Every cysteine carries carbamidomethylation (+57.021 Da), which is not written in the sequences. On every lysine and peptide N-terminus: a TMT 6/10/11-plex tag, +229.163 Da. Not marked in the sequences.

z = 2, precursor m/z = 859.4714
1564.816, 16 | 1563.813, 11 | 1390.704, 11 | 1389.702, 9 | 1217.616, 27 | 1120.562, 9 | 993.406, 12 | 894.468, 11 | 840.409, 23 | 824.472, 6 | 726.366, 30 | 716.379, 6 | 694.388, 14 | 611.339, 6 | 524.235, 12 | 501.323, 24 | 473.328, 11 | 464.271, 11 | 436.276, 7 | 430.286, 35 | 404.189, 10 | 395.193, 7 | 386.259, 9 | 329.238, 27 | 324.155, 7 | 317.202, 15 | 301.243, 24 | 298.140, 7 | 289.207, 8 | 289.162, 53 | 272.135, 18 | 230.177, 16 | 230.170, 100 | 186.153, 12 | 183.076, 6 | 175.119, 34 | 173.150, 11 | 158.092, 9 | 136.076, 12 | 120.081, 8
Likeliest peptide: VTAPPEAEYSGLVR
P(correct): 0.99
Chemical formula: C74[13C]4H125N18[15N]O24; Theoretical neutral mass: 1716.9249 Da; Precursor error: +1.9 ppm; Explained intensity: 58%; Cleavages seen: 7 of 13; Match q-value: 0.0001; Source protein: Integrin alpha-5 (ITGA5, P08648); Protein's organism: Homo sapiens; Order not fixed by the main ion series: P5-E6, A7-E8, Y9-V13
Fragment assignments:
m/z 175.12: y1+
m/z 694.39: y6+
m/z 894.47: y8+
m/z 1120.56: y10+
m/z 1217.62: y11+
m/z 1389.70: y13+
m/z 329.24: b1+
m/z 430.29: b2+
m/z 501.32: b3+
m/z 824.47: b6+
m/z 158.09: y1-NH3+
m/z 301.24: a1+
m/z 473.33: a3+
m/z 298.14: internal PEA
m/z 324.16: internal PPE
m/z 395.19: internal APPE
m/z 524.24: internal PPEAE
m/z 136.08: imm Y
m/z 230.17: intact tag
m/z 1390.70: y13+ isotope
Likely also present: SFFDNISCDDNR, charge 2, m/z 859.89; its peaks: y2+ 289.16, y3+ 404.19, b2+ 464.27, b3+ 611.34, b4+ 726.37, b5+ 840.41, y8+ 993.41

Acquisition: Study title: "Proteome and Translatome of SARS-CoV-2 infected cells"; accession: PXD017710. Sample source (organism): Homo sapiens. Digested with trypsin. MS/MS on Q Exactive HF, fragmentation by HCD.